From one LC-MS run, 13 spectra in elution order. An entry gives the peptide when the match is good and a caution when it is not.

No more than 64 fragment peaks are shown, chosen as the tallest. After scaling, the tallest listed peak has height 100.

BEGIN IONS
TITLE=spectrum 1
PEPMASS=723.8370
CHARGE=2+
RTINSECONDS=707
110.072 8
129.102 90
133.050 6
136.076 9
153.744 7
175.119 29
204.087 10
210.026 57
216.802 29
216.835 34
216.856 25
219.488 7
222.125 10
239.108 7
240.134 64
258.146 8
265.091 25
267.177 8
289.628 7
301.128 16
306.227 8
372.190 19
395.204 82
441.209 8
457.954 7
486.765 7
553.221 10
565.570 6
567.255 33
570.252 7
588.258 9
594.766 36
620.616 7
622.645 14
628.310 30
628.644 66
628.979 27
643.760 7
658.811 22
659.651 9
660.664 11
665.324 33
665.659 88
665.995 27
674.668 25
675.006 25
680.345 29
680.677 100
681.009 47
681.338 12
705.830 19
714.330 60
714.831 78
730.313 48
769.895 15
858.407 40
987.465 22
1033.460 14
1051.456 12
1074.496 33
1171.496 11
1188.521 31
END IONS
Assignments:
- 175.12: y1+
- 395.20: y3+
- 567.26: y5+
- 730.31: y6+
- 858.41: y7+
- 987.47: y8+
- 1074.50: y9+
- 1188.52: y10+
- 594.77: y10++
- 658.81: y11++
- 258.15: b2+
- 372.19: b3+
- 588.26: b5+
- 1051.46: b9+
- 1171.50: y10-NH3+
- 240.13: b2-H2O+
- 441.21: b4-H2O+
- 570.25: b5-H2O+
- 1033.46: b9-H2O+
- 714.33: precursor-H2O++
- 714.83: precursor-NH3++
- 136.08: immonium Y
Likeliest peptide: EKNSEKYGDGYR picked at isotope +1 - 99%
Chemical formula: C61H92N18O23; Theoretical neutral mass: 1444.6583 Da; Precursor neutral mass: 1445.659 Da (M+1 peak)

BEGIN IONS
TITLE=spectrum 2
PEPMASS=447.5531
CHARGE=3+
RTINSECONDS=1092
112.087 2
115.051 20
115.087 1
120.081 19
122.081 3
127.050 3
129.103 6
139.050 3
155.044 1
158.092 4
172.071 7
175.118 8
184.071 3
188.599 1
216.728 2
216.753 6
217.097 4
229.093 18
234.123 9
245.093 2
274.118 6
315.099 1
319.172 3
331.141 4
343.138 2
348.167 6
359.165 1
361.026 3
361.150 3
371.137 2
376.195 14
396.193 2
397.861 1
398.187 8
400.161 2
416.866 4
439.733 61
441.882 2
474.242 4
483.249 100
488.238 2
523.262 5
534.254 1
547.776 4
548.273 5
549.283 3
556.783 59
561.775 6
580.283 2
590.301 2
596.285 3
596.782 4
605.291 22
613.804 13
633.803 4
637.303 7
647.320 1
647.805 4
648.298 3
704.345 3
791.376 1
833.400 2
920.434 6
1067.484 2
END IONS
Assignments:
- 175.12: y1+
- 319.17: y3+
- 376.20: y4+
- 188.60: y4++
- 523.26: y5+
- 580.28: y6+
- 637.30: y7+
- 439.73: y9++
- 483.25: y10++
- 556.78: y11++
- 613.80: y12++
- 115.05: b2+
- 229.09: b3+
- 704.35: b7+
- 158.09: y1-NH3+
- 359.17: y4-NH3+
- 474.24: y10-H2O++
- 547.78: y11-H2O++
- 548.27: y11-NH3++
- 605.29: y12-NH3++
- 633.80: y13-NH3++
- 441.88: precursor-NH3+++
- 172.07: internal GN
- 112.09: immonium R-NH3
- 120.08: immonium F
Likeliest peptide: GGNFSGR(+28.03)GGFGGSR - 85%
Chemical formula: C56H85N21O18; Theoretical neutral mass: 1339.6381 Da; Precursor neutral mass: 1339.637 Da

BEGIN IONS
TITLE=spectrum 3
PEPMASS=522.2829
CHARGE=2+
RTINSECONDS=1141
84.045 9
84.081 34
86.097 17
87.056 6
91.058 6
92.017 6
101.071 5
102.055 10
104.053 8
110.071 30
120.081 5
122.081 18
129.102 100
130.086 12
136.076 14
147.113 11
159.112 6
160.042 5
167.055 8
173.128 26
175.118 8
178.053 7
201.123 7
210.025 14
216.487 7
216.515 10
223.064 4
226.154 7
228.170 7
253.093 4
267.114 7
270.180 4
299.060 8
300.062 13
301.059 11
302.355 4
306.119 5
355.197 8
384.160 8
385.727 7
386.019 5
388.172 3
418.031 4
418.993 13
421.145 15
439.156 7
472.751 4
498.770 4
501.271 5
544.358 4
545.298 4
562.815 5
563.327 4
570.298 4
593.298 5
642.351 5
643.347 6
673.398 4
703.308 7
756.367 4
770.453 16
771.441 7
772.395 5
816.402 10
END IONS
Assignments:
- 384.16: y3+
- 703.31: y6+
- 816.40: y7+
- 472.75: y8++
- 228.17: b2+
- 84.08: immonium K-NH3
- 86.10: immonium L/I
- 87.06: immonium N
- 110.07: immonium H
- 120.08: immonium F
Likeliest peptide: VKLFTAHNN - 35%
Precursor neutral mass: 1042.551 Da

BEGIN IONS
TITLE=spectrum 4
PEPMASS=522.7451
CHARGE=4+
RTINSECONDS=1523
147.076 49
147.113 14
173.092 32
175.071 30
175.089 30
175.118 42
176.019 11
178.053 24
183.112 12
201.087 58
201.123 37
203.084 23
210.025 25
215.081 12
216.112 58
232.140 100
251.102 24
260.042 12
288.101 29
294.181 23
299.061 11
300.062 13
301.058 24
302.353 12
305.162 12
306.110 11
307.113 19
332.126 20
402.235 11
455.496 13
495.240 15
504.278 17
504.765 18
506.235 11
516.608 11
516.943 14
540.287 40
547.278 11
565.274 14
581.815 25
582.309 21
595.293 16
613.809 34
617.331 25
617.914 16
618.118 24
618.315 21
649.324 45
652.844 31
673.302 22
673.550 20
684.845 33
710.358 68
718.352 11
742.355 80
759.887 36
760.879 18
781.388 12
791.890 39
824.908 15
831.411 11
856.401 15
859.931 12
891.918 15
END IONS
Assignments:
- 175.12: y1+
- 232.14: y2+
- 547.28: y5+
- 781.39: y7+
- 504.77: y9++
- 540.29: y10++
- 613.81: y11++
- 649.32: y12++
- 684.85: y13++
- 742.36: y14++
- 495.24: y14+++
- 791.89: y15++
- 856.40: y16++
- 891.92: y17++
- 175.07: b2+
- 306.11: b3+
- 652.84: y13-CH4SO++
- 710.36: y14-CH4SO++
- 759.89: y15-CH4SO++
- 859.93: y17-CH4SO++
- 288.10: b3-H2O+
- 147.08: a2+
- 332.13: internal MAE
Likeliest peptide: SSMAEVDAAM(+15.99)AARPHSIDGR - 99%
Chemical formula: C83H138N28O31S2; Theoretical neutral mass: 2086.9524 Da; Precursor neutral mass: 2086.951 Da

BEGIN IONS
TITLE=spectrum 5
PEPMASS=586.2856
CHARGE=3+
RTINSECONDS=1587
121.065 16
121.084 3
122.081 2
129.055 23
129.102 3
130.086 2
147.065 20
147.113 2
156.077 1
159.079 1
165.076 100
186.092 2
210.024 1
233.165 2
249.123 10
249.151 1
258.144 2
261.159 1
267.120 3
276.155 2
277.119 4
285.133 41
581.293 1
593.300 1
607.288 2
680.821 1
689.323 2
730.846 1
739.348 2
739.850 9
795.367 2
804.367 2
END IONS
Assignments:
- 147.11: y1+
- 276.16: y2+
- 689.32: y5+
- 129.10: y1-H2O+
- 130.09: y1-NH3+
- 258.14: y2-H2O+
Likeliest peptide: KDDLPPNMRFHEEK picked at isotope +1 - 55% / MAEKFDHLEEHLEK picked at isotope +1 - 10% / KDDLPPN(+0.98)MRFHEEK - 5%
Precursor neutral mass: 1755.835 Da (M+1 peak)

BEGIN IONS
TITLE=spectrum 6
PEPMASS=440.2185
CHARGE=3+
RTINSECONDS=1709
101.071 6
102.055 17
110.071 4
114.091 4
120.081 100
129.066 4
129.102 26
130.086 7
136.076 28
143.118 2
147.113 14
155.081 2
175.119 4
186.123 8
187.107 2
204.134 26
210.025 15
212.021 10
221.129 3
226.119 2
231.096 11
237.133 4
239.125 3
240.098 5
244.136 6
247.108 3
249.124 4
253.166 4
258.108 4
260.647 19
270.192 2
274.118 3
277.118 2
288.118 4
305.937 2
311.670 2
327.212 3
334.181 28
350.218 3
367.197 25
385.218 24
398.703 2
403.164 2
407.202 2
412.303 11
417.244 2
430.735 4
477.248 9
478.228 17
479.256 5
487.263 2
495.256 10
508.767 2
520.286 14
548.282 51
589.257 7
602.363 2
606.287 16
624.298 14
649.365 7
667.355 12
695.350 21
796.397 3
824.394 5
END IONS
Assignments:
- 147.11: y1+
- 204.13: y2+
- 367.20: y3+
- 495.26: y4+
- 624.30: y5+
- 270.19: b2+
- 385.22: b3+
- 548.28: b4+
- 695.35: b5+
- 824.39: b6+
- 129.10: y1-H2O+
- 130.09: y1-NH3+
- 186.12: y2-H2O+
- 187.11: y2-NH3+
- 477.25: y4-H2O+
- 478.23: y4-NH3+
- 606.29: y5-H2O+
- 253.17: b2-NH3+
- 520.29: a4+
- 667.36: a5+
- 796.40: a6+
- 240.10: internal EQ-H2O
- 249.12: internal FE-CO
- 258.11: internal EQ
- 277.12: internal FE
- 101.07: immonium Q
- 102.06: immonium E
- 120.08: immonium F
- 136.08: immonium Y
Likeliest peptide: LRDYFEQYGK - 99%
Chemical formula: C61H87N15O18; Theoretical neutral mass: 1317.6354 Da; Precursor neutral mass: 1317.634 Da

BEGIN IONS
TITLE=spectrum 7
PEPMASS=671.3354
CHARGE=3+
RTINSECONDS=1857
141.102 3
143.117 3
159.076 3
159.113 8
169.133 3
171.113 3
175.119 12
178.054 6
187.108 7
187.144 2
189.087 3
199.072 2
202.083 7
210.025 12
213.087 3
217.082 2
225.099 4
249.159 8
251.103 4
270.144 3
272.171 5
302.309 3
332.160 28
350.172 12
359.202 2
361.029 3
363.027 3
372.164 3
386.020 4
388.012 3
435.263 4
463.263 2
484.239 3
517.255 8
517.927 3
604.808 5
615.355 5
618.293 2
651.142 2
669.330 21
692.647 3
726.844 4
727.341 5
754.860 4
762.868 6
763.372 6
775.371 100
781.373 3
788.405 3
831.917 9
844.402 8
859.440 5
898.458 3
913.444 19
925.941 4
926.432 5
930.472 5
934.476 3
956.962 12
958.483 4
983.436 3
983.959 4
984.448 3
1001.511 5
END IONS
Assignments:
- 175.12: y1+
- 484.24: y9++
- 604.81: y11++
- 669.33: y12++
- 726.84: y13++
- 775.37: y14++
- 831.92: y15++
- 913.44: y16++
- 956.96: y17++
- 187.11: b2+
- 350.17: b3+
- 332.16: b3-H2O+
- 159.11: a2+
- 213.09: internal PD
- 251.10: internal SY
- 727.34: y13++ isotope
Likeliest peptide: VSYIPDEQIAQGPEN(-17.03)GRR - 50% / VSYIPDEQIAQ(-17.03)GPENGRR - 15%
Positional isomers that this scan does not fully resolve.
Precursor neutral mass: 2010.984 Da

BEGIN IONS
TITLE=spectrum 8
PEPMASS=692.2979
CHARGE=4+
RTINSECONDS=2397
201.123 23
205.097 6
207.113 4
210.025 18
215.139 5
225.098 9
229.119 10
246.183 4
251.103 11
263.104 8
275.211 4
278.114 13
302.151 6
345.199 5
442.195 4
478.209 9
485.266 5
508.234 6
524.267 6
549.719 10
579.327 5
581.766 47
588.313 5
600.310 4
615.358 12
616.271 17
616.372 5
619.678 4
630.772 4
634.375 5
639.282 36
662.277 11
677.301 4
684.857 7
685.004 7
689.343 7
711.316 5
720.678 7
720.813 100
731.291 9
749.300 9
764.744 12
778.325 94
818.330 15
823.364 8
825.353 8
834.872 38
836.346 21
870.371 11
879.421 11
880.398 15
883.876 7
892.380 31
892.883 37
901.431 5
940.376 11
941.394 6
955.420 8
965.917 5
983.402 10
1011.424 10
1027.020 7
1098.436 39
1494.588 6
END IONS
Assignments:
- 616.27: y4+
- 731.29: y5+
- 508.23: y7++
- 581.77: y8++
- 639.28: y9++
- 720.81: y10++
- 778.33: y11++
- 834.87: y12++
- 892.38: y13++
- 965.92: y14++
- 870.37: y6-NH3+
- 630.77: y9-NH3++
- 883.88: y13-NH3++
- 201.12: internal DL-CO
- 229.12: internal DL
- 263.10: internal FD
- 892.88: y13++ isotope
Likeliest peptide: EAIFSNSSFDLDYDFQRDYYDR - 90%
Chemical formula: C124H168N30O43; Theoretical neutral mass: 2765.1882 Da; Precursor neutral mass: 2765.162 Da

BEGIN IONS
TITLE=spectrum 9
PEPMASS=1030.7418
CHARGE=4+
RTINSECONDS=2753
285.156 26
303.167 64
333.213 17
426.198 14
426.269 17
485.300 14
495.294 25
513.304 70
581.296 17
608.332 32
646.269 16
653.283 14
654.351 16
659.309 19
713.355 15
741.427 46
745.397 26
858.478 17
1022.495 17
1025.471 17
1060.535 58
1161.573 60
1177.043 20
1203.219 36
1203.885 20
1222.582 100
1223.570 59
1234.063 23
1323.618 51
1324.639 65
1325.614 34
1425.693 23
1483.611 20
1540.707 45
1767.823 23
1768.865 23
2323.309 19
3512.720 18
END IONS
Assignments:
- 333.21: y3+
- 608.33: y5+
- 745.40: y6+
- 858.48: y7+
- 1060.54: y9+
- 1161.57: y10+
- 581.30: y10++
- 1324.64: y11+
- 1425.69: y12+
- 713.36: y12++
- 1540.71: y13+
- 1767.82: y15+
- 1203.22: y31+++
- 303.17: b3+
- 513.30: b5+
- 1177.04: b21++
- 1234.06: b22++
- 285.16: b3-H2O+
- 495.29: b5-H2O+
- 426.27: internal KSPL
Likeliest peptide: SKSPLPPEEEAKDEEEDQ(+0.98)TLVNLDTYTSDLHFQVSK - 70%
Precursor neutral mass: 4118.938 Da

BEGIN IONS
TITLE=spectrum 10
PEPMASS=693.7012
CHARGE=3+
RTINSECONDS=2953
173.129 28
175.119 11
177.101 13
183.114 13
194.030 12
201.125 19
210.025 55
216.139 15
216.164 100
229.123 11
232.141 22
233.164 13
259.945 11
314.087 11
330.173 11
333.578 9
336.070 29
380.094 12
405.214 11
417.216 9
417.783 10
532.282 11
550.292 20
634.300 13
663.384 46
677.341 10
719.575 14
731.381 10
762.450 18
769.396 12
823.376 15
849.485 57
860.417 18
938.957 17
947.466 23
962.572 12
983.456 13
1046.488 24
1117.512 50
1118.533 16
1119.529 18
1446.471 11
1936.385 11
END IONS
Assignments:
- 550.29: y4+
- 663.38: y5+
- 762.45: y6+
- 849.49: y7+
- 962.57: y8+
- 731.38: b6+
- 860.42: b7+
- 1046.49: b9+
- 1117.51: b10+
- 405.21: y3-NH3+
Likeliest peptide: ALREFNEEGALSVLQQFK - 90%
Chemical formula: C93H147N25O29; Theoretical neutral mass: 2078.0797 Da; Precursor neutral mass: 2078.082 Da

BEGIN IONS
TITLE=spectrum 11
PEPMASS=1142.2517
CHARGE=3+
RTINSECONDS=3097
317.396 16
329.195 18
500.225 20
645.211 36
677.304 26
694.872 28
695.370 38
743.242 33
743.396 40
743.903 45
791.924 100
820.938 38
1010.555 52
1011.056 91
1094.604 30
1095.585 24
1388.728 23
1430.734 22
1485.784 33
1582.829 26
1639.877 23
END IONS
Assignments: none made
Likeliest peptide: no peptide assigned
Precursor neutral mass: 3423.733 Da

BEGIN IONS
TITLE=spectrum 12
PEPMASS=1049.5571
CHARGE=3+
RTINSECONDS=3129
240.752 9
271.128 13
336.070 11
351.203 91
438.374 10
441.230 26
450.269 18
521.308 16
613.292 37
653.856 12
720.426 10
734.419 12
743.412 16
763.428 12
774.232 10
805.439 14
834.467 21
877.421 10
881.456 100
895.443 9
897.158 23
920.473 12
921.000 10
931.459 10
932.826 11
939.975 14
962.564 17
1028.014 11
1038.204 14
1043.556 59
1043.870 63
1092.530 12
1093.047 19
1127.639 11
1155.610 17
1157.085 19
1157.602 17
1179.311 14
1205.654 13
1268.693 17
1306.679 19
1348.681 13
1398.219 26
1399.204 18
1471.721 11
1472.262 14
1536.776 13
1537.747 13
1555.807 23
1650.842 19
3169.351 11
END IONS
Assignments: none made
Likeliest peptide: unidentified
Precursor neutral mass: 3145.649 Da

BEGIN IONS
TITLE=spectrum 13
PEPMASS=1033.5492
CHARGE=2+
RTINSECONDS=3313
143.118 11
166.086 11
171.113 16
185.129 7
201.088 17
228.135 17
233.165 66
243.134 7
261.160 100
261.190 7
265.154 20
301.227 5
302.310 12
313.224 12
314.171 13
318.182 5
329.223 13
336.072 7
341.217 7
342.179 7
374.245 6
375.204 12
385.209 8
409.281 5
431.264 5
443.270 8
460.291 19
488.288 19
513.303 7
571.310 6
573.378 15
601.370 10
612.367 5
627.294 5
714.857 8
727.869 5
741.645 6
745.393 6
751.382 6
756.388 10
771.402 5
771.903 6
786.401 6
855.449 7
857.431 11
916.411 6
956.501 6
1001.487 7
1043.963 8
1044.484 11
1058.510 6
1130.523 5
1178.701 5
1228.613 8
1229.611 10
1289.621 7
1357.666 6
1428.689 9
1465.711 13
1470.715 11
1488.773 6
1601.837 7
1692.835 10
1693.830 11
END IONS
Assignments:
- 166.09: y1+
- 265.15: y2+
- 1465.71: y13+
- 1692.84: y16+
- 261.16: b2+
- 374.25: b3+
- 431.26: b4+
- 488.29: b5+
- 601.37: b6+
- 1289.62: b12+
- 1488.77: b14+
- 1601.84: b15+
- 318.18: y3-H2O+
- 857.43: b16-NH3++
- 233.17: a2+
- 460.29: a5+
- 573.38: a6+
- 143.12: internal IG-CO
- 171.11: internal IG
- 185.13: internal AL
- 201.09: internal EA
- 228.14: internal LN
- 243.13: internal LE
- 313.22: internal KAL
- 314.17: internal ALE
- 341.22: internal IGGL
- 342.18: internal GGLN
- 375.20: internal FIGG
- 385.21: internal ALEA
- 1693.83: y16+ isotope
Likeliest peptide: LFIGGLNTETNEKALEAVF - 90%
Chemical formula: C94H148N22O30; Theoretical neutral mass: 2065.0732 Da; Precursor neutral mass: 2065.084 Da

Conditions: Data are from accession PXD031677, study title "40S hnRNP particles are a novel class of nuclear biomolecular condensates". Sample: Homo sapiens. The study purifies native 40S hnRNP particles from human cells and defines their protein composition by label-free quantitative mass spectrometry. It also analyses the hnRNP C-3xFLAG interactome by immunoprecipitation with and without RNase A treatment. Proteolysis was carried out with trypsin.